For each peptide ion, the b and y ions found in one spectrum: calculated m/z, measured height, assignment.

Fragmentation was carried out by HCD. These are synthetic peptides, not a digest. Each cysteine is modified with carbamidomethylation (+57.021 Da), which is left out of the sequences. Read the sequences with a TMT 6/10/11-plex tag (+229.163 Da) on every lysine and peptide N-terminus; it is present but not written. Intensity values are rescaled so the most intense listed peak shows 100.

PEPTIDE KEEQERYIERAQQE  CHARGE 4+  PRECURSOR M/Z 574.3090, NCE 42
	mz[148.060]=63.3 (y1+)
	mz[276.119]=13.3 (y2+)
	mz[294.218]=21.7 (b1++)
	mz[358.739]=60.0 (b2++)
	mz[420.243]=43.3 (b6+++)
	mz[423.260]=100.0 (b3++)
	mz[474.598]=16.7 (b7+++)
	mz[487.290]=93.3 (b4++)
	mz[512.292]=21.7 (b8+++)
	mz[551.811]=93.3 (b5++)
	mz[555.307]=80.0 (b9+++)
	mz[587.428]=6.7 (b1+)
	mz[596.807]=31.7 (y9++)
	mz[607.340]=30.0 (b10+++)
	mz[631.019]=61.7 (b11+++)
	mz[661.328]=11.7 (y10++)
	mz[673.706]=13.3 (b12+++)
	mz[711.393]=10.0 (b7++)
	mz[725.358]=30.0 (y11++)
	mz[760.358]=31.7 (y6+)
	mz[789.879]=31.7 (y12++)
	mz[832.456]=31.7 (b9++)
	mz[854.400]=13.3 (y13++)
	mz[873.442]=35.0 (y7+)
	mz[1036.506]=40.0 (y8+)

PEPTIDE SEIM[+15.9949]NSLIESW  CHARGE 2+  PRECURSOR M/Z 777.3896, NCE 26
	mz[205.097]=35.0 (y1+)
	mz[292.129]=51.0 (y2+)
	mz[421.172]=11.0 (y3+)
	mz[559.329]=10.0 (b3+)
	mz[706.364]=12.0 (b4+)
	mz[907.439]=35.0 (b6+)
	mz[1020.523]=100.0 (b7+)
	mz[1133.607]=77.0 (b8+)
	mz[1262.650]=52.0 (b9+)
	mz[1349.682]=9.0 (b10+)

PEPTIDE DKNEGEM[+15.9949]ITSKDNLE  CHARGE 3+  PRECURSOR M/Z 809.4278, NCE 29
	mz[345.197]=33.3 (b1+)
	mz[351.731]=9.5 (b2++)
	mz[408.753]=14.3 (b3++)
	mz[473.274]=57.1 (b4++)
	mz[501.785]=23.8 (b5++)
	mz[566.306]=100.0 (b6++)
	mz[639.824]=57.1 (b7++)
	mz[696.366]=28.6 (b8++)
	mz[746.890]=14.3 (b9++)
	mz[847.472]=9.5 (y5+)
	mz[934.504]=23.8 (y6+)
	mz[1035.552]=28.6 (y7+)
	mz[1131.605]=9.5 (b6+)
	mz[1148.636]=9.5 (y8+)

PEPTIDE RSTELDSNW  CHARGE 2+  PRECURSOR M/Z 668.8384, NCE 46
	mz[205.097]=43.0 (y1+)
	mz[352.200]=76.0 (b4++)
	mz[386.271]=32.0 (b1+)
	mz[408.742]=14.0 (b5++)
	mz[466.256]=100.0 (b6++)
	mz[473.303]=35.0 (b2+)
	mz[509.772]=7.0 (b7++)
	mz[574.351]=8.0 (b3+)
	mz[703.394]=60.0 (b4+)
	mz[816.478]=13.0 (b5+)
	mz[931.505]=80.0 (b6+)

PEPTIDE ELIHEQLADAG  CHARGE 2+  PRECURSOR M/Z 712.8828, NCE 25
	mz[262.103]=1.0 (y3+)
	mz[359.213]=1.0 (b1+)
	mz[426.245]=9.0 (b5++)
	mz[446.225]=3.0 (y5+)
	mz[472.297]=3.0 (b2+)
	mz[490.274]=56.0 (b6++)
	mz[546.816]=56.0 (b7++)
	mz[574.283]=2.0 (y6+)
	mz[582.335]=42.0 (b8++)
	mz[585.381]=11.0 (b3+)
	mz[639.848]=100.0 (b9++)
	mz[675.367]=46.0 (b10++)
	mz[703.326]=1.0 (y7+)
	mz[722.440]=11.0 (b4+)
	mz[840.385]=2.0 (y8+)
	mz[851.482]=8.0 (b5+)
	mz[979.541]=4.0 (b6+)
	mz[1092.625]=1.0 (b7+)

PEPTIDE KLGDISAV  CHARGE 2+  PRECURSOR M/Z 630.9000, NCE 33
	mz[118.086]=1.0 (y1+)
	mz[189.123]=3.0 (y2+)
	mz[276.155]=1.0 (y3+)
	mz[436.784]=100.0 (b4++)
	mz[493.326]=23.0 (b5++)
	mz[536.842]=50.0 (b6++)
	mz[572.361]=44.0 (b7++)
	mz[587.428]=3.0 (b1+)
	mz[872.561]=3.0 (b4+)
	mz[985.645]=1.0 (b5+)